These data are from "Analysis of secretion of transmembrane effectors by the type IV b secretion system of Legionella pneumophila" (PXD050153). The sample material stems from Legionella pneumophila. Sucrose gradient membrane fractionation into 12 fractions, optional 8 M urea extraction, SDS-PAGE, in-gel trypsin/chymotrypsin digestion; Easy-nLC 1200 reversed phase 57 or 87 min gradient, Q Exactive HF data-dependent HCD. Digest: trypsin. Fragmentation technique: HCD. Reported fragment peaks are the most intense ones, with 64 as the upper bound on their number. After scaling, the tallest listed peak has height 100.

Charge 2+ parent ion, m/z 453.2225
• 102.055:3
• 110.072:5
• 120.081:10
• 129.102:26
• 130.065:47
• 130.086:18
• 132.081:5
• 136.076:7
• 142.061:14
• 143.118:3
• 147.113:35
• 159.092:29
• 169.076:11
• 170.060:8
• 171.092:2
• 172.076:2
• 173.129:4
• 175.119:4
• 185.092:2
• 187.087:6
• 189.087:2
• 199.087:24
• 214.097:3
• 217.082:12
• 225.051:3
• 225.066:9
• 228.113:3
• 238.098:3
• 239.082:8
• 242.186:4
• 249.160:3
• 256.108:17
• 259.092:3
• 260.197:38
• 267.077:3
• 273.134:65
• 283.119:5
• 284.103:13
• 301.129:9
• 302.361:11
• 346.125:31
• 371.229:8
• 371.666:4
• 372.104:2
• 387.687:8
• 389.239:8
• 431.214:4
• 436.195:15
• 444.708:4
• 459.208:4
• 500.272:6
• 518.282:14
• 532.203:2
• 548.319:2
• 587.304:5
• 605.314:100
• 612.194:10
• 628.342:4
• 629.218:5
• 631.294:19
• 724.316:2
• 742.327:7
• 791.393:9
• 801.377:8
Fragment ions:
ion	m/z
y(1)	147.113
y(2)	260.197
y(3)	389.239
y(4)	518.282
y(5)	605.314
y(6)	791.393
b(2)	301.129
y(1)-H2O	129.102
y(1)-NH3	130.086
y(2)-H2O	242.186
y(3)-H2O	371.229
y(4)-H2O	500.272
y(5)-H2O	587.304
y(6)-NH3(2+)	387.687
b(2)-H2O	283.119
b(2)-NH3	284.103
b(5)-NH3	629.218
a(2)	273.134
precursor-NH3(2+)	444.708
int. SE-CO	189.087
int. SE	217.082
int. EE	259.092
int. SEE	346.125
int. SEEI	459.208
int. WSEE	532.203
Imm-E	102.055
Imm-W	159.092
Assignment: NWSEEIK
Confidence: 99%
Alternatives: none close
Mods: none
Calculated monoisotopic mass: 904.4290 Da
Bond coverage: 6 of 6
Protein's organism: Legionella pneumophila
Precursor neutral mass: 904.430 Da